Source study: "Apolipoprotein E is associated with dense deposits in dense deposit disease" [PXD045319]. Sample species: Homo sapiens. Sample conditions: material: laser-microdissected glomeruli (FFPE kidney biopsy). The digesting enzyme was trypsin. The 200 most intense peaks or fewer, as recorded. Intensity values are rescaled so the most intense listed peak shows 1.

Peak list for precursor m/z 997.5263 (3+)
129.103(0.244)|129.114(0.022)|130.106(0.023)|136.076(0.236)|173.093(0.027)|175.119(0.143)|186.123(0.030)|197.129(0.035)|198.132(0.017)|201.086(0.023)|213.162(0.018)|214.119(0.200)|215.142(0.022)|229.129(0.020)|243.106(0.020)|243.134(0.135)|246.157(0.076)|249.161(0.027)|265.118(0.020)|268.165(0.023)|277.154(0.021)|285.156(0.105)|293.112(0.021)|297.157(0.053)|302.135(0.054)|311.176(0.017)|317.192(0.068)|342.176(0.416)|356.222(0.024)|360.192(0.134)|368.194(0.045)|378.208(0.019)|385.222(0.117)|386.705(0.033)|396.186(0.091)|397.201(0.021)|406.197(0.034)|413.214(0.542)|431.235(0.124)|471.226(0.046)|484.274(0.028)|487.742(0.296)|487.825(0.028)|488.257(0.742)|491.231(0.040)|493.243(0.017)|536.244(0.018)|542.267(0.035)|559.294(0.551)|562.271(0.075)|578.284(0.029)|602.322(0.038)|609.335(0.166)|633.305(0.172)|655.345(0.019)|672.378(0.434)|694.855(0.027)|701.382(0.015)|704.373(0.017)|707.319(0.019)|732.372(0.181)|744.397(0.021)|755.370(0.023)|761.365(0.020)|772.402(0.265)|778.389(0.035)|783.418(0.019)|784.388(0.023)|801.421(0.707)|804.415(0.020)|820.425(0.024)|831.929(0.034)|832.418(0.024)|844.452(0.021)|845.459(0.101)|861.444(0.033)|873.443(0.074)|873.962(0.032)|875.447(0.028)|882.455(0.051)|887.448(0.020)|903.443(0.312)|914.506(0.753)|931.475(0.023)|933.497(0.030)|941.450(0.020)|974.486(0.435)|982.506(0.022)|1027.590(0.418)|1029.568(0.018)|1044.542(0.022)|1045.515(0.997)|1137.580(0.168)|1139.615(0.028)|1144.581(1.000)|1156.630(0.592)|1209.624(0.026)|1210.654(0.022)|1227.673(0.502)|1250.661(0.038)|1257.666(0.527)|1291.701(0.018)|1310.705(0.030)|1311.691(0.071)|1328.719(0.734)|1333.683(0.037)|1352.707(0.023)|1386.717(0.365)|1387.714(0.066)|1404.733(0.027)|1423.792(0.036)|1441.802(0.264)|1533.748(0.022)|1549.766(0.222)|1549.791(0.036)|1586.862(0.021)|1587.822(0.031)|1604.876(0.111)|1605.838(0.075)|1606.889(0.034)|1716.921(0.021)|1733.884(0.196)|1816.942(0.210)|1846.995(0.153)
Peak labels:
175.119	y1
246.157	y2
317.192	y3
431.235	y4
488.257	y5
559.294	y6
672.378	y7
801.421	y8
914.506	y9
1027.590	y10
1156.630	y11
1227.673	y12
1328.719	y13
1441.802	y14
1604.876	y15
1846.995	y17
214.119	b2
285.156	b3
342.176	b4
413.214	b5
609.335	b7
772.402	b8
903.443	b9
974.486	b10
1045.515	b11
1144.581	b12
1257.666	b13
1386.717	b14
1549.766	b15
229.129	y2-NH3
471.226	y5-NH3
542.267	y6-NH3
783.418	y8-H2O
784.388	y8-NH3
1139.615	y11-NH3
1210.654	y12-NH3
1310.705	y13-H2O
1311.691	y13-NH3
1423.792	y14-H2O
1586.862	y15-H2O
1816.942	b18-H2O
129.103	a1
186.123	a2
385.222	a5
875.447	a9
173.093	TA internal
197.129	PV internal
201.086	AE internal
213.162	VL internal
243.134	LE internal
249.161	YL-CO internal
265.118	EY-CO internal
268.165	APV internal
277.154	YL internal
293.112	EY internal
297.157	AGAP internal
302.135	TAE internal
360.192	PVY internal
406.197	LEY internal
491.231	PVYM internal
562.271	PVYMA internal
633.305	PVYMAA internal
129.114	immonium R
136.076	immonium Y
130.106	a1 isotope
1387.714	b14 isotope
Peptide call: [+57.0215]-VGAGAPVYMAAVLEYLTAEILELAGNAAR
Posterior probability: 65%
Neutral mass: 2989.557 Da